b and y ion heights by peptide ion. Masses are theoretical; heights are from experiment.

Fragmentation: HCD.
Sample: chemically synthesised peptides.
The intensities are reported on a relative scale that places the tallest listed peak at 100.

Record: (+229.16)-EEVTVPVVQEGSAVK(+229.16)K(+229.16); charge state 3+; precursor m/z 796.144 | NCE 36
359.213	12	b_1+
367.270	4	y_2++
376.276	20	y_1+
416.805	4	y_3++
452.323	6	y_4++
488.255	24	b_2+
495.839	6	y_5++
524.350	27	y_6++
587.324	22	b_3+
588.871	8	y_7++
652.901	17	y_8++
688.371	50	b_4+
702.435	19	y_9++
733.534	16	y_2+
751.969	2	y_10++
787.440	100	b_5+
800.495	60	y_11++
832.602	11	y_3+
850.030	8	y_12++
884.493	5	b_6+
900.553	8	y_13++
903.639	8	y_4+
950.088	7	y_14++
983.561	27	b_7+
990.671	8	y_5+
1006.077	6	b_15++
1014.609	4	y_15++
1047.693	26	y_6+
1082.630	13	b_8+
1176.735	19	y_7+
1210.688	3	b_9+
1304.794	17	y_8+
1339.731	4	b_10+
1396.752	1	b_11+
1403.862	8	y_9+
1502.931	2	y_10+
1599.983	17	y_11+
1653.890	1	b_14+
1699.052	1	y_12+

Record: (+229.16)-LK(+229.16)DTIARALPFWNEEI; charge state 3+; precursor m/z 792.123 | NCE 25
132.102	10	y_1+
261.145	13	y_2+
390.187	10	y_3+
408.273	50	b_3++
504.230	13	y_4+
664.427	7	b_8++
690.309	7	y_5+
720.969	100	b_9++
843.029	20	b_11++
934.430	23	y_7+
936.069	37	b_12++
993.090	30	b_13++
1057.612	67	b_14++
1122.133	10	b_15++

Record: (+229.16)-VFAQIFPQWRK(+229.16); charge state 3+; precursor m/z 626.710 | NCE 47
329.239	77	b_1+
359.732	4	y_3++
376.276	68	y_1+
472.287	9	y_5++
476.307	68	b_2+
532.377	3	y_2+
545.822	6	y_6++
547.344	73	b_3+
602.364	2	y_7++
666.393	3	y_8++
675.403	100	b_4+
701.911	3	y_9++
718.456	4	y_3+
775.446	2	y_10++
788.487	21	b_5+
935.555	5	b_6+
943.568	21	y_5+
1090.636	8	y_6+
1203.720	5	y_7+
1331.779	2	y_8+
1402.816	2	y_9+
1549.884	2	y_10+

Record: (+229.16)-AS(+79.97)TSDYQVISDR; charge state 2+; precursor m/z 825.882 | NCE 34
175.119	100	y_1+
290.146	5	y_2+
301.207	40	b_1+
377.178	15	y_3+
468.206	5	b_2+
490.262	11	y_4+
589.330	7	y_5+
717.389	4	y_6+
771.312	13	b_5+
880.452	48	y_7+
934.376	4	b_6+
995.479	5	y_8+
1062.434	5	b_7+
1082.511	8	y_9+
1161.503	2	b_8+
1183.559	12	y_10+

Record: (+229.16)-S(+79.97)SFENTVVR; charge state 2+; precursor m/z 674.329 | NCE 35
175.119	100	y_1+
274.187	13	y_2+
373.256	8	y_3+
397.169	23	b_1+
474.303	8	y_4+
484.201	3	b_2+
588.346	31	y_5+
631.269	8	b_3+
717.389	10	y_6+
760.312	12	b_4+
864.457	9	y_7+
874.355	6	b_5+
951.489	20	y_8+
975.402	3	b_6+

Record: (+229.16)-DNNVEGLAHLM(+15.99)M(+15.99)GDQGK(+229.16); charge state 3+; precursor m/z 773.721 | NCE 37
345.197	11	b_1+
367.206	4	y_5++
376.276	18	y_1+
433.297	35	y_2+
459.240	3	b_2+
514.241	2	y_7++
561.356	57	y_3+
573.283	19	b_3+
590.301	91	b_9++
639.313	6	y_9++
646.843	35	b_10++
672.351	22	b_4+
674.831	3	y_10++
676.383	16	y_4+
720.361	19	b_11++
733.404	41	y_5+
801.394	25	b_5+
858.415	60	b_6+
880.440	12	y_6+
971.500	49	b_7+
1027.475	3	y_7+
1042.537	100	b_8+
1179.596	6	b_9+

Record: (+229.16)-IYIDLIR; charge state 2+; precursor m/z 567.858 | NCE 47
175.119	100	y_1+
288.203	10	y_2+
343.254	44	b_1+
401.287	65	y_3+
506.318	37	b_2+
516.314	4	y_4+
619.402	10	b_3+
629.398	3	y_5+
734.429	67	b_4+
792.461	8	y_6+
847.513	4	b_5+